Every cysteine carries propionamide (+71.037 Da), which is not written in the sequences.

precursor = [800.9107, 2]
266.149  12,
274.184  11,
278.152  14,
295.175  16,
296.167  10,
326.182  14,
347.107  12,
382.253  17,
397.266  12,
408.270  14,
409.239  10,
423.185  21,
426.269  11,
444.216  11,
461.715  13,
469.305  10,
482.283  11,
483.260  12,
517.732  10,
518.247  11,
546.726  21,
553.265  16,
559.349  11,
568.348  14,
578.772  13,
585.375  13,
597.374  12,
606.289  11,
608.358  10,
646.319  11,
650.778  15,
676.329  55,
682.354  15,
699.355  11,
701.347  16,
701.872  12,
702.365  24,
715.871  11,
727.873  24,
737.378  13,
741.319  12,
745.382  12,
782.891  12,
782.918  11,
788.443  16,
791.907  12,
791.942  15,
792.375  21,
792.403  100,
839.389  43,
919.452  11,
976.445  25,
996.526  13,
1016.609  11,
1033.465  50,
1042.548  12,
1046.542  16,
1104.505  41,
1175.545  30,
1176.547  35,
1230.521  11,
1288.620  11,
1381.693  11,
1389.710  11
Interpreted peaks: 274.184 y2 +VR | 518.247 y4 +DE | 676.329 y6 +AS | 839.389 y7 +Y | 976.445 y8 +H | 1033.465 y9 +G | 1104.505 y10 +A | 1175.545 y11 +A | 1288.620 y12 +L | 701.347 y13^2+ +L | 426.269 b4 | 568.348 b6 +AA | 996.526 b10 | 727.873 y14-H2O^2+ | 295.175 b3-H2O | 409.239 b4-NH3 | 791.907 precursor-H2O^2+ | 792.403 precursor-NH3^2+ | 1176.547 y11 iso1
Sequence: QALLAAGHYASDEVR
Confidence: 99%
Runners-up: n/a
Precursor mass error: +4.0 ppm; Share of listed intensity explained: 47%; Backbone bonds with an ion: 11 of 14; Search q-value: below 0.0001; From protein: Spectrin alpha chain, non-erythrocytic 1 (SPTAN1, Q13813); Organism: Homo sapiens

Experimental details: Sample: Homo sapiens. Sample conditions: material: cerebral cortex; clinical group: chronic traumatic encephalopathy; extract: sarkosyl-insoluble fraction. Proteins were cut into peptides with trypsin. Source instrument: timsTOF Pro.